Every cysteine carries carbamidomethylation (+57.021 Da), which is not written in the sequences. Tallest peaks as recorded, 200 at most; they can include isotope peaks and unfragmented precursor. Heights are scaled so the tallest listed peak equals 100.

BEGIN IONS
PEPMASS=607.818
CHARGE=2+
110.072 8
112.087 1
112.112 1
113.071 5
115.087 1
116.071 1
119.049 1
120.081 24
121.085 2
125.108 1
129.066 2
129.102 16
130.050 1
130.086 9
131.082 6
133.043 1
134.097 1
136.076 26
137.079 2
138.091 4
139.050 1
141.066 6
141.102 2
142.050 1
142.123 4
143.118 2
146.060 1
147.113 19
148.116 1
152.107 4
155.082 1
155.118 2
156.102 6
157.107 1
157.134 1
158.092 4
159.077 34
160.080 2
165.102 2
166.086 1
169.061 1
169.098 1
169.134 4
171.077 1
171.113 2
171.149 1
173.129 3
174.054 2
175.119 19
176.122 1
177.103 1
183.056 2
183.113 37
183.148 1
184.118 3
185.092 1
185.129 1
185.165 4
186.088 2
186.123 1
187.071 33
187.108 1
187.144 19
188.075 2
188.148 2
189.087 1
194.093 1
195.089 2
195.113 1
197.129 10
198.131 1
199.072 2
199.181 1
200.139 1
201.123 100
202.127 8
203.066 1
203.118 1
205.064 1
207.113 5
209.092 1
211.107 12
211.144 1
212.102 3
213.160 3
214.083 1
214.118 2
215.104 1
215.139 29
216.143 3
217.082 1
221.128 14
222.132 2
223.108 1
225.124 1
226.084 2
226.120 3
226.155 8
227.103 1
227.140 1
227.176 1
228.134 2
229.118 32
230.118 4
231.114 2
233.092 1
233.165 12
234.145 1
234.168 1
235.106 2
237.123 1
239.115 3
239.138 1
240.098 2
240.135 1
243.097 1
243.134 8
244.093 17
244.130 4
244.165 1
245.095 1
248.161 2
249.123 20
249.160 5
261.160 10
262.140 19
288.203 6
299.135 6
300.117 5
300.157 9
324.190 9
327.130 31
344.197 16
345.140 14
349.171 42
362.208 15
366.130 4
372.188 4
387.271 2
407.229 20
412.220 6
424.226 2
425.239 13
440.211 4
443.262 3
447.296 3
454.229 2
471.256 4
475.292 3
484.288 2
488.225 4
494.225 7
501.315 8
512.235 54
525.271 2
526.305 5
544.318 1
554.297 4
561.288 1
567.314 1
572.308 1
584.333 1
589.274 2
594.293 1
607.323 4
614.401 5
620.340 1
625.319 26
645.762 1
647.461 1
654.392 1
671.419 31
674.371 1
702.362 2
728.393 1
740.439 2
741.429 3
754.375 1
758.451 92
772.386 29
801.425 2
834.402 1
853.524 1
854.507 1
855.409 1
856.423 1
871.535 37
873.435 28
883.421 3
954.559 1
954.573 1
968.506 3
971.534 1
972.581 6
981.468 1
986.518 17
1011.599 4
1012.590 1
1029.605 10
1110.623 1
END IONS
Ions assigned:
y1 147.11
y2 262.14
y3 349.17
y4 512.24
y5 625.32
y6 772.39
y7 873.44
y8 986.52
b2 229.12
y1-H2O 129.10
y1-NH3 130.09
y2-H2O 244.13
y4-H2O 494.23
y6-H2O 754.38
y8-H2O 968.51
b2-H2O 211.11
b3-H2O 324.19
b4-H2O 425.24
b5-H2O 572.31
a2 201.12
internal-LTF-H2O 344.20
internal-LTF 362.21
internal-YSD 366.13
internal-FIY 424.23
internal-LTFI 475.29
internal-TFIY 525.27
immonium F 120.08
immonium Y 136.08
immonium F isotope 121.09
immonium Y isotope 137.08
y1 isotope 148.12
a2 isotope 202.13
Ranked matches:
1. EVLTFIYSDK (confidence 99%)
Modifications: none
Chemical formula: C57H87N11O18
Theoretical neutral mass: 1213.6231 Da
Observed mass: 1213.621 Da
Order not shown by the fragments: E1-V2

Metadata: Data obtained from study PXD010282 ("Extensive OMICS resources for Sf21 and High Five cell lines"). The study's record names Spodoptera frugiperda and Trichoplusia ni. The sample: strain: Sf21; material: cells; extract: tryptic peptides, high pH reversed-phase prefractionated; method: MaxQuant Andromeda peak list, HCD FTMS. The proteins underwent trypsin digestion. Processing: isotope clusters collapsed and converted to charge 1; other peaks left as measured.